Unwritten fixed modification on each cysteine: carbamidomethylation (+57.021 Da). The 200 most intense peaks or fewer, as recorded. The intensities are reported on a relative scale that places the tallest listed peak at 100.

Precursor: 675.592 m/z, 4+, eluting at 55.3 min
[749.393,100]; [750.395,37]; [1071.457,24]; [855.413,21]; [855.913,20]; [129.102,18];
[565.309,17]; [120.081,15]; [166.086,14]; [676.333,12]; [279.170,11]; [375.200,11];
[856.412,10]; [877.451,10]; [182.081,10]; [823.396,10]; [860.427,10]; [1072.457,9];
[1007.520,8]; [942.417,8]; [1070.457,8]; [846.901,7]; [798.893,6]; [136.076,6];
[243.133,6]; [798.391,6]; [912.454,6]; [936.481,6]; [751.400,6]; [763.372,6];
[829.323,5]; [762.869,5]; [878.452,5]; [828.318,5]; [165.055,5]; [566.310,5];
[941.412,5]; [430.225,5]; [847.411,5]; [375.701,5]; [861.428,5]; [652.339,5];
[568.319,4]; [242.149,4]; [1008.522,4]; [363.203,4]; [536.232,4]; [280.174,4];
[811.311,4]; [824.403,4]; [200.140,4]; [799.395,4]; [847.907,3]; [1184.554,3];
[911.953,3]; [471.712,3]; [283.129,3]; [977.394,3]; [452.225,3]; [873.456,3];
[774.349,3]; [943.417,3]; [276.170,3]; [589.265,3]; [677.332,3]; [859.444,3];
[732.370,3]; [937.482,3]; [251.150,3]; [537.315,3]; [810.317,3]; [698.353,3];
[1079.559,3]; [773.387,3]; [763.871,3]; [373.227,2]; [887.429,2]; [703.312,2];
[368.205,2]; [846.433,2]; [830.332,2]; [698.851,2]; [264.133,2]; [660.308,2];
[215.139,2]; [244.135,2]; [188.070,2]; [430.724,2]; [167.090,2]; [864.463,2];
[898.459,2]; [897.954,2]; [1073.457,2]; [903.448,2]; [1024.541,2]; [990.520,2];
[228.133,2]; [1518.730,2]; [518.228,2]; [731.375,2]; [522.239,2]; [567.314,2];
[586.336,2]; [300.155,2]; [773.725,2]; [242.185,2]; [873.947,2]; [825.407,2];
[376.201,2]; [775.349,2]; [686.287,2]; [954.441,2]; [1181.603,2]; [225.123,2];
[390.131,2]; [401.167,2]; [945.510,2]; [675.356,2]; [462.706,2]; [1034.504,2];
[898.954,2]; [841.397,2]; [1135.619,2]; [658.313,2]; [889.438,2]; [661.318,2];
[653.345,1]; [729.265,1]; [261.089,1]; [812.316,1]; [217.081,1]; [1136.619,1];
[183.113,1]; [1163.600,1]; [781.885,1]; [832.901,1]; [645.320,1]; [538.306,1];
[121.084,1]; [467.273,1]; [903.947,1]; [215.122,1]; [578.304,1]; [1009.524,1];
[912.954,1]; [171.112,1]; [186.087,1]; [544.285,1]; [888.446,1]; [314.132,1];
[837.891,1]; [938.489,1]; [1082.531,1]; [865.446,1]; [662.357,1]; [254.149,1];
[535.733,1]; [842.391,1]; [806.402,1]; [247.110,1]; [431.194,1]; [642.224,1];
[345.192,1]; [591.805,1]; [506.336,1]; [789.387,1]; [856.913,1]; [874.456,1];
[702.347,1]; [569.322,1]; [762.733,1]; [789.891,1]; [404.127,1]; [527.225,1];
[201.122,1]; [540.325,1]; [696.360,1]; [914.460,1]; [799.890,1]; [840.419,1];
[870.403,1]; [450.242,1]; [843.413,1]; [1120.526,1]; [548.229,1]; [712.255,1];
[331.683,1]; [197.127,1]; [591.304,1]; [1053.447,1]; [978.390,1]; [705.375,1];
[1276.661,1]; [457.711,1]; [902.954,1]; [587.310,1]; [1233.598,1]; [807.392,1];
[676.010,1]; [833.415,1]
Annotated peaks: Imm-F = 120.08, Imm-F iso1 = 121.08, Imm-Y = 136.08, y1 = 182.08, int. VT-H2O = 183.11, int. AN = 186.09, int. AK = 200.14, int. VT = 201.12, int. TD = 217.08, int. NI = 228.13, int. IQ = 242.15, int. ME = 261.09, b2 = 276.17, y2 = 283.13, int. PTD = 314.13, b3-H2O = 345.19, b3 = 363.20, int. PNR = 368.21, y6²⁺ = 375.20, y6²⁺ iso1 = 375.70, y6²⁺ iso2 = 376.20, int. MEE = 390.13, int. SPTD = 401.17, y7-H2O²⁺ = 430.23, y7-H2O²⁺ iso1 = 430.72, int. PNRV = 467.27, int. KMEE = 518.23, int. PNRVT = 568.32, int. PNRVT iso1 = 569.32, int. PTDFLA = 645.32, y5 = 652.34, y5 iso1 = 653.35, b6-H2O = 658.31, b12²⁺ = 698.35, b12²⁺ iso1 = 698.85, y6-H2O = 731.38, y6-NH3 = 732.37, y6 = 749.39, y6 iso1 = 750.40, y6 iso2 = 751.40, b13²⁺ = 762.87, b13²⁺ iso1 = 763.37, b13²⁺ iso2 = 763.87, b20³⁺ = 773.39, b20³⁺ iso1 = 773.73, y13-NH3²⁺ = 774.35, b14-H2O²⁺ = 789.39, b14-H2O²⁺ iso1 = 789.89, b14²⁺ = 798.39, b14²⁺ iso1 = 798.89, b14²⁺ iso2 = 799.40, b14²⁺ iso3 = 799.89, b21³⁺ = 806.40, b7 = 823.40, b7 iso1 = 824.40, b7 iso2 = 825.41, b15-NH3²⁺ = 846.90, b15²⁺ = 855.41, b15²⁺ iso1 = 855.91, b15²⁺ iso2 = 856.41, b15²⁺ iso3 = 856.91, y7-H2O = 859.44, y7-NH3 = 860.43, y7-NH3 iso1 = 861.43, y7 = 877.45, y7 iso1 = 878.45, b16-H2O²⁺ = 902.95, b16-NH3²⁺ = 903.45, b16-NH3²⁺ iso1 = 903.95, b16²⁺ = 911.95, b16²⁺ iso1 = 912.45, b16²⁺ iso2 = 912.95, b8 = 936.48, b8 iso1 = 937.48, b8 iso2 = 938.49, b9 = 1007.52, b9 iso1 = 1008.52, b9 iso2 = 1009.52, b10 = 1135.62, b10 iso1 = 1136.62
Assignment: KFSPTDFLAKMEEANIQPNRVTY (prob. 0.99)
Matched intensity: 57%
Cleavages seen: 16 of 22
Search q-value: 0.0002
From protein: Leucine-rich PPR motif-containing protein, mitochondrial (LRPPRC, P42704)
Observed mass: 2698.339 Da
Residues whose order the peaks leave open: K1-F2, P4-F7, M11-E12, N19-R20

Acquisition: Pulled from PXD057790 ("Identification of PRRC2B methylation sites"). Sample organism: Homo sapiens. Conditions of this sample: strain: HEK 293T; extract: chymotrypsin digest. Cleavage enzyme: chymotrypsin. Instrument: Q Exactive; fragmentation: HCD.